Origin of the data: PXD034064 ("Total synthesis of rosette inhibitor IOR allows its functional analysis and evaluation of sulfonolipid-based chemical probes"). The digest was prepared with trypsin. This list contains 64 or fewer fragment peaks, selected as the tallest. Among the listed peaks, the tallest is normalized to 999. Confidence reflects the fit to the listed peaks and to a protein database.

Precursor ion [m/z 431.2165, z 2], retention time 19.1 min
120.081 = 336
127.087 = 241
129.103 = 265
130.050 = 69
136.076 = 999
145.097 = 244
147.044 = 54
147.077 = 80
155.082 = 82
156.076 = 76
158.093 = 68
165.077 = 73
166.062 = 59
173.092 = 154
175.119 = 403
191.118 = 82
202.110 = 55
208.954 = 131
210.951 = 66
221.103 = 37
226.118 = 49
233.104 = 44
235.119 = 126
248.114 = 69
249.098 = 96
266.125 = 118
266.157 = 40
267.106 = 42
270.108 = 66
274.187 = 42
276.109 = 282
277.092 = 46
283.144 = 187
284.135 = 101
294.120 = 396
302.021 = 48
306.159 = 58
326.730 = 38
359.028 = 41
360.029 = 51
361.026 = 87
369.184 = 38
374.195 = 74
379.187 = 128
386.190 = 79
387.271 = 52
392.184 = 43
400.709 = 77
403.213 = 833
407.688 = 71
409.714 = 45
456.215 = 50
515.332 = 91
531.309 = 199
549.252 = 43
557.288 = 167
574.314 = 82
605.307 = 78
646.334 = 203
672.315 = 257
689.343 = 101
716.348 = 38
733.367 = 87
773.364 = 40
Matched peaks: 145.097: a2, 155.082: b2-H2O, 158.093: y1-NH3, 173.092: b2, 175.119: y1, 270.108: b3-H2O, 306.159: y2, 386.190: y3-NH3, 403.213: y3, 557.288: y4-NH3, 574.314: y4, 672.315: y5-NH3, 689.343: y5, 773.364: y6-NH3
Ranking:
1. ATDK[Carbamyl]PMR, 85%
2. none of these, 15%
Molecular formula: C34H60N12O12S
Theoretical neutral mass: 860.4174 Da
Backbone bonds with an ion: 5 of 6
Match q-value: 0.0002
Protein: Elongation factor 1 alpha long form (PTSG_02256, F2U1N5)
Position in protein: 253-259
Organism: Salpingoeca rosetta
Stretches of unproven order: A1-T2